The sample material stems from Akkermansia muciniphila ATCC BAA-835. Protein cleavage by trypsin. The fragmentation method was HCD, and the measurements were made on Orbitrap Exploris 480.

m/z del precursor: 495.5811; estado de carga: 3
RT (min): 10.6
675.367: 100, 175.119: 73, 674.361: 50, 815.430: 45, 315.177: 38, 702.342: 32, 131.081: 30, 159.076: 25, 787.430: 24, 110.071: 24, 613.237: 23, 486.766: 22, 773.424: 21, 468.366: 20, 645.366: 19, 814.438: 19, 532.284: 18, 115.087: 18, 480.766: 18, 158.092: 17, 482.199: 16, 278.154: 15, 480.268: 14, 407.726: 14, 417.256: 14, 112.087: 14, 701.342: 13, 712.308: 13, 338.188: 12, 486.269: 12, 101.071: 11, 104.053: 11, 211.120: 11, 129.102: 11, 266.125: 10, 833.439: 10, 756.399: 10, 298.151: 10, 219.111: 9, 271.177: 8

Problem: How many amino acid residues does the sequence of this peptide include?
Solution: It has 12 residues.

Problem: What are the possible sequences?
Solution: HQSEMVQLDKNR
ID confidence: 0.99

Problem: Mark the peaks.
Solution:
Imm-Q: 101.071
Imm-M: 104.053
Imm-H: 110.071
Imm-R-NH3: 112.087
y1-NH3: 158.092
y1: 175.119
b2: 266.125
y3: 417.256
b4: 482.199
y4: 532.284
b5: 613.237
y5: 645.366
b6: 712.308
y6-NH3: 756.399
y6: 773.424

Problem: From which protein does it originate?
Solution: exo-alpha-sialidase (Amuc_1547, B2ULI1), residues 349 to 360.